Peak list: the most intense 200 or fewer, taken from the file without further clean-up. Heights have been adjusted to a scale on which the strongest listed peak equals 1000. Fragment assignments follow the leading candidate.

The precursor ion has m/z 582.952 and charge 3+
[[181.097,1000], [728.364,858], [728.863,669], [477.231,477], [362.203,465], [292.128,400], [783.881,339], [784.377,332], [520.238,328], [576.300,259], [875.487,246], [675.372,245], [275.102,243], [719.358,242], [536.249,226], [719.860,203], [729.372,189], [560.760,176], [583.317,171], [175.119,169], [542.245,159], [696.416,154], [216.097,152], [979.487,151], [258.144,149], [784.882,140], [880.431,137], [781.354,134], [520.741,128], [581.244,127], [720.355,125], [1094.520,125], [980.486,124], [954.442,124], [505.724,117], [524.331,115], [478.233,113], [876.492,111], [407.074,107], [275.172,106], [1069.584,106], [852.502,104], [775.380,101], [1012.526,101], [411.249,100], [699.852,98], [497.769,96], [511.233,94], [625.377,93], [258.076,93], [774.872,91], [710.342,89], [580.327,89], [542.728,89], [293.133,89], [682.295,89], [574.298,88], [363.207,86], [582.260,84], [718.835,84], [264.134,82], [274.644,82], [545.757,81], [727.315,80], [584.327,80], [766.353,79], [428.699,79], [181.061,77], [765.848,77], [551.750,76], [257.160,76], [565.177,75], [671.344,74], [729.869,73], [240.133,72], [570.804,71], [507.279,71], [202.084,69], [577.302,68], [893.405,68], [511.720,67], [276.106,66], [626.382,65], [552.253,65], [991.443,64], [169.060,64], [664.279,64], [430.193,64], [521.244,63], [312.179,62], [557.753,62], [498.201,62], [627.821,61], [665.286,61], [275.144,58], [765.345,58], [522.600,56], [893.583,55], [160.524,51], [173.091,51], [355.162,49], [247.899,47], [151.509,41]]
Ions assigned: 173.09 y3-NH3^2, 202.08 internal SN, 216.10 internal SQ, 257.16 y2-H2O, 258.14 y2-NH3, 264.13 a2, 275.10 b2-NH3, 275.17 y2, 276.11 b2-NH3 isotope, 292.13 b2, 293.13 b2 isotope, 362.20 y3, 363.21 y3 isotope, 430.19 internal VN[Deamidated]SQ, 477.23 y4, 478.23 y4 isotope, 497.77 y9-H2O^2, 570.80 y11^2, 576.30 y5, 577.30 y5 isotope, 627.82 y12^2, 671.34 y13^2, 675.37 y6, 699.85 y14^2, 719.36 y15-H2O^2, 719.86 y15-H2O^2 isotope, 728.36 y15^2, 728.86 y15^2 isotope, 783.88 y16-NH3^2, 784.38 y16-NH3^2 isotope, 784.88 y16-NH3^2 2nd isotope, 875.49 y8, 876.49 y8 isotope
Matches:
* YQGGSNAGHTVVVN[Deamidated]SQK - 99%
Modifications: deamidation on N14
Formula: C73H115N23O27
Monoisotopic mass: 1745.8333 Da
Bonds covered: 11 of 16
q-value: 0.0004
Source protein: Adenylosuccinate synthetase (purA, O67321)
Residues the ladder does not order: Y1-Q2, A7-H9, T10-V11, Q16-K17

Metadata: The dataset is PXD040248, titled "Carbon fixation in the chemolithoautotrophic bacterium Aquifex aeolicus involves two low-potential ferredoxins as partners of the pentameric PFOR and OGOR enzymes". Organism of origin: Aquifex aeolicus. Cells lysed, total soluble and membrane proteins solubilised in 5% SDS, trypsin digested on S-Trap micro columns; nano-LC C18 (EASY-spray) on Q Exactive Plus, top-10 data-dependent acquisition, Proteome Discoverer/Sequest search. Conditions of this sample: strain: VF5; material: cells; medium: SME mineral medium with thiosulfate under H2/CO2; time: late exponential phase; extract: total protein extract (5% SDS), S-Trap digestion. Peptides were produced with trypsin as the protease. The spectra were recorded with HCD fragmentation.